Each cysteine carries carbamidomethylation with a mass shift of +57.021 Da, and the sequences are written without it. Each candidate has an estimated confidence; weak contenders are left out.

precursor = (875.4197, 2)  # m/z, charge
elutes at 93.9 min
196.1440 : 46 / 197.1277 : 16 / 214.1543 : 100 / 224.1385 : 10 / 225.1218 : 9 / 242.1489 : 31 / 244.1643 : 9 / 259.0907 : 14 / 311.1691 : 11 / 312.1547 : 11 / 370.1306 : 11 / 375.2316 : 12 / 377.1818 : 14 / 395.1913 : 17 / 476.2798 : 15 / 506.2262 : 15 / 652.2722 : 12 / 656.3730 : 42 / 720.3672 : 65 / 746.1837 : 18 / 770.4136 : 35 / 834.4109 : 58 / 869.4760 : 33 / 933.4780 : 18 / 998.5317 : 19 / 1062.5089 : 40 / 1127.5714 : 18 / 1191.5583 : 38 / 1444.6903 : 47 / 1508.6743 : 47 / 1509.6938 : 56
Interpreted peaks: no assignments
Possible identities: unassigned

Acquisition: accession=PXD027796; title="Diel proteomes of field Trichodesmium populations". Conditions of this sample: organism: Trichodesmium; material: colonies of mixed morphology; setting: open ocean surface, subtropical Atlantic; extract: SDS protein extract, tryptic digest. Enzyme: trypsin. The peptides were measured on Q Exactive HF.